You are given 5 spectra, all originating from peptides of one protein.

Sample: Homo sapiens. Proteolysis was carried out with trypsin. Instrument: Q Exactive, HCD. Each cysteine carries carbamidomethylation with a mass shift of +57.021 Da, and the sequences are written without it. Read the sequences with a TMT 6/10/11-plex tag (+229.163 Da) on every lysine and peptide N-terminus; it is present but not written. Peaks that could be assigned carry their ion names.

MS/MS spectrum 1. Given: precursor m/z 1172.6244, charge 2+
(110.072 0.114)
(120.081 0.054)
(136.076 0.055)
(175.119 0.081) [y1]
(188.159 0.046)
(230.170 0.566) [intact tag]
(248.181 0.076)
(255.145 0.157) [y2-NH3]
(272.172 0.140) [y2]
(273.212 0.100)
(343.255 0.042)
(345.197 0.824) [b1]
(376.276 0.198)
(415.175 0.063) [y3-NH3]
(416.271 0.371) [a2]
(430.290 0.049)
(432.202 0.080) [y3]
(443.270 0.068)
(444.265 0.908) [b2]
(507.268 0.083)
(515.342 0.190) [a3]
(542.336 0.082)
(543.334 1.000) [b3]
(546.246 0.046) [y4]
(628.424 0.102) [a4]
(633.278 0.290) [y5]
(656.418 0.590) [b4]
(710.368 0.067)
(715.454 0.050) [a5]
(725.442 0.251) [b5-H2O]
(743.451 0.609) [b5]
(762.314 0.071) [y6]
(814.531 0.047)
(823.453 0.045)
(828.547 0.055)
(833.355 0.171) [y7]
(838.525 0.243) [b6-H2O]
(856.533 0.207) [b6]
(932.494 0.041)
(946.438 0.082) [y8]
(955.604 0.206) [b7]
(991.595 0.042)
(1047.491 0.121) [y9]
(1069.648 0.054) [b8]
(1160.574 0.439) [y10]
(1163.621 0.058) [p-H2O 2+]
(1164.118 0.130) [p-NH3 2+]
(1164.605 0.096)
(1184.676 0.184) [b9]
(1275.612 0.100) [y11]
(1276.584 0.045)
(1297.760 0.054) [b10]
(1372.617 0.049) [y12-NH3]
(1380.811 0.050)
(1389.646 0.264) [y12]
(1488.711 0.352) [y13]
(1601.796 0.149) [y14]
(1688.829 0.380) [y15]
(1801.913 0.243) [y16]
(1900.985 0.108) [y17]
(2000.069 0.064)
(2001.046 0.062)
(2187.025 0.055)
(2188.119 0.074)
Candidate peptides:
1. DVVLSIVNDLTIAESNCPR (prob. 99%)

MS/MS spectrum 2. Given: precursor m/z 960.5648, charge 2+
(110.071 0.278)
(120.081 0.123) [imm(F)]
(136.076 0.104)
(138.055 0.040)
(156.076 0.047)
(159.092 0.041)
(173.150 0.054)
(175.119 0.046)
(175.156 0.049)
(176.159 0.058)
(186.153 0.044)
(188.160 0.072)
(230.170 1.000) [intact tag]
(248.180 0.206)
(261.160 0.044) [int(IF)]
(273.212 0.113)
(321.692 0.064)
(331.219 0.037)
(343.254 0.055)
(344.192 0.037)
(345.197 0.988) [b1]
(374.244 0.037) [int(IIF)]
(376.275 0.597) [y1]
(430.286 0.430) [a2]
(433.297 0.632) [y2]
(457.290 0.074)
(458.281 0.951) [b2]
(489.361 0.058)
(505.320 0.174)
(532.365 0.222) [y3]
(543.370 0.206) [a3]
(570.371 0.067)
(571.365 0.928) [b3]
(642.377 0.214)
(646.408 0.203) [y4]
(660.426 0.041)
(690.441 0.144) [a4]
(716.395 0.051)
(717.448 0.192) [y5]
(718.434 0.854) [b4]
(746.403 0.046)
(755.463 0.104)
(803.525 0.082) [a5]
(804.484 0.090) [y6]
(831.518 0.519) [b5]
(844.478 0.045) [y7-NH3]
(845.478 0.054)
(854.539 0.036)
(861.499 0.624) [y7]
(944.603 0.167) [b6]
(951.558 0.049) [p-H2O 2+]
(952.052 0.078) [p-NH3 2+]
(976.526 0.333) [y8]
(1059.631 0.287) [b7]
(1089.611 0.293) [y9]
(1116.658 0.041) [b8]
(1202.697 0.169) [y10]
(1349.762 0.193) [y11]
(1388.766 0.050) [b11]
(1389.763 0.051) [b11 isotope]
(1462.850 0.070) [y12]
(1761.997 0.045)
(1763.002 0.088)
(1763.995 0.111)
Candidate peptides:
1. DIIFLLDGSANVGK (prob. 99%)

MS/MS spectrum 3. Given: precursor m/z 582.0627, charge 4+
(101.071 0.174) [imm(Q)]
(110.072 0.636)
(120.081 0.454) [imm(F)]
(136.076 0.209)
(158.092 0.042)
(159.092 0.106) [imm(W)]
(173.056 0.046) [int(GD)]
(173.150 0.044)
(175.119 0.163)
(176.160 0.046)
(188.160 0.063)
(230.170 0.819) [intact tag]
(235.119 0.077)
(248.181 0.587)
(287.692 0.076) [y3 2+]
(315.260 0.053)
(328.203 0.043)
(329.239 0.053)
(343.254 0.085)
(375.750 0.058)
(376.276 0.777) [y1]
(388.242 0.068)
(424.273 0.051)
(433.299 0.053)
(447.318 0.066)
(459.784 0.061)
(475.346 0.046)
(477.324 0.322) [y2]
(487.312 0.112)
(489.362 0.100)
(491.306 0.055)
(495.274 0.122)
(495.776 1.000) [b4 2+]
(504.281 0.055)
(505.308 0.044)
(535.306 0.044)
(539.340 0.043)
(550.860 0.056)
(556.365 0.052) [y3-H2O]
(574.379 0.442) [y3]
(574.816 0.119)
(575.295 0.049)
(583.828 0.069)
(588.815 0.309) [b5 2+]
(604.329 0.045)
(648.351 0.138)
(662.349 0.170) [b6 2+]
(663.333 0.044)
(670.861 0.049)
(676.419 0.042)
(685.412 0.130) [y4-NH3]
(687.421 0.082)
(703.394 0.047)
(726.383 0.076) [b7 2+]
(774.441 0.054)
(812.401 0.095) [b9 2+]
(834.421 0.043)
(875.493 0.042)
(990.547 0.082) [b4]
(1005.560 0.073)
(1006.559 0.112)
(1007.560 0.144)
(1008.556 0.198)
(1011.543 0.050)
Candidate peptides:
1. KQCDWFQGDQPTK (prob. 99%)

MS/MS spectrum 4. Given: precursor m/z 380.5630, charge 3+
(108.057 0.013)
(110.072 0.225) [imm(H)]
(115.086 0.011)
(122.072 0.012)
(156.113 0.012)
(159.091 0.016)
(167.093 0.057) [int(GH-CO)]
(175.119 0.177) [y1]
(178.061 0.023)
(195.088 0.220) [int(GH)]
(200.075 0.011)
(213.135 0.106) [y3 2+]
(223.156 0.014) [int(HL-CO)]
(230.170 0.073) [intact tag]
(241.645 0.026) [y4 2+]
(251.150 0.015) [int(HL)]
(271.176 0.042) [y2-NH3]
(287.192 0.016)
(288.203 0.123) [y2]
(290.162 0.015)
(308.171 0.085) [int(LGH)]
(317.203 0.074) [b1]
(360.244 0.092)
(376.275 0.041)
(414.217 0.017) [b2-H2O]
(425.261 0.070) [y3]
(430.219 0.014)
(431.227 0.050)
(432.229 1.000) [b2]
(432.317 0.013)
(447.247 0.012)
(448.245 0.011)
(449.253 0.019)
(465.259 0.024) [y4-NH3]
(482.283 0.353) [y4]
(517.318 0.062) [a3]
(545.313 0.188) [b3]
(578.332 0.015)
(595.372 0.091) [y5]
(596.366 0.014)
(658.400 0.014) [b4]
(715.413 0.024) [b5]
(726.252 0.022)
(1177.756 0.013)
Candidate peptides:
1. SDILGHLR (prob. 99%)

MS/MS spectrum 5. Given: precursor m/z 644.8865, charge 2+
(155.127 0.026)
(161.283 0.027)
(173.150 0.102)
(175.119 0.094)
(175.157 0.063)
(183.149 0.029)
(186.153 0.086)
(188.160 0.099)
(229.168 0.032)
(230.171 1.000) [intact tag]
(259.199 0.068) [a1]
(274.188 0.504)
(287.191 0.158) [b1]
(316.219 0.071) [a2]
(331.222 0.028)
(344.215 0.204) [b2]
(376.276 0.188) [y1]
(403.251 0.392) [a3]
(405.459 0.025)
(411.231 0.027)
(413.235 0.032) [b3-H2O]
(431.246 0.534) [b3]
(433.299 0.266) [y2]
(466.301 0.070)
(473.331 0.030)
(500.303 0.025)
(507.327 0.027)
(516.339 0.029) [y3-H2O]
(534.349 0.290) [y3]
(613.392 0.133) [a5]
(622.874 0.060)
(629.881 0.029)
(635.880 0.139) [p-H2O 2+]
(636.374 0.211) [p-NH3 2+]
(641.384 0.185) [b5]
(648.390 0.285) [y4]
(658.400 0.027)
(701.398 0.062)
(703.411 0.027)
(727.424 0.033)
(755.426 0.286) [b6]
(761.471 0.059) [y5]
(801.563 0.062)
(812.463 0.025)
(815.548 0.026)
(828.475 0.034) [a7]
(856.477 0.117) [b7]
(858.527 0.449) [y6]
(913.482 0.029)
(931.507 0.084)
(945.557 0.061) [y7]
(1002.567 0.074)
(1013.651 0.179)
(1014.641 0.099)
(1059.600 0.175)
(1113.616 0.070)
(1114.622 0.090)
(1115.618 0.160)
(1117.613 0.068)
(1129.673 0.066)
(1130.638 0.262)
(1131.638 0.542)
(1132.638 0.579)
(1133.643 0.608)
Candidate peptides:
1. GGSPLNTGK (prob. 99%)

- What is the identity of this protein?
  Collagen alpha-3(VI) chain (COL6A3, P12111).